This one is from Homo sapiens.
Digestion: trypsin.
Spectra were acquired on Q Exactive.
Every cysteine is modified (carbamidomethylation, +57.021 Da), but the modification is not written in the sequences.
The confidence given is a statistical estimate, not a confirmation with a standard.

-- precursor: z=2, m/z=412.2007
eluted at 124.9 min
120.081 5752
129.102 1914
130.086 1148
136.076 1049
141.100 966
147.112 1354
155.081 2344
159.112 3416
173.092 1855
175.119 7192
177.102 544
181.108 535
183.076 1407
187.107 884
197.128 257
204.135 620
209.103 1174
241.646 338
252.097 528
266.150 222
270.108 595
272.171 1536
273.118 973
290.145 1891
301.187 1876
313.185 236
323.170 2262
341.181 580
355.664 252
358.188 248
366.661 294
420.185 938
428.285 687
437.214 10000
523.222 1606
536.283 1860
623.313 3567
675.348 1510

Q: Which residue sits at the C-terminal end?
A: Arginine (R)

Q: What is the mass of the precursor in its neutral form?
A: With 1.00728 as the proton mass, (m/z − 1.00728) × 2 = 822.387 Da.

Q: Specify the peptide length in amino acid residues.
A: Number of residues: 7.

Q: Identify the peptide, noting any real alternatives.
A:
1. EASVFDR (confident, 98%)

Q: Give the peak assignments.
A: {"Imm-F": 120.081, "internal SV-CO": 159.112, "a2": 173.092, "y1": 175.119, "b2-H2O": 183.076, "internal SV": 187.107, "b3-H2O": 270.108, "y2-NH3": 273.118, "y2": 290.145, "y3-NH3": 420.185, "y3": 437.214, "y4": 536.283, "y5": 623.313}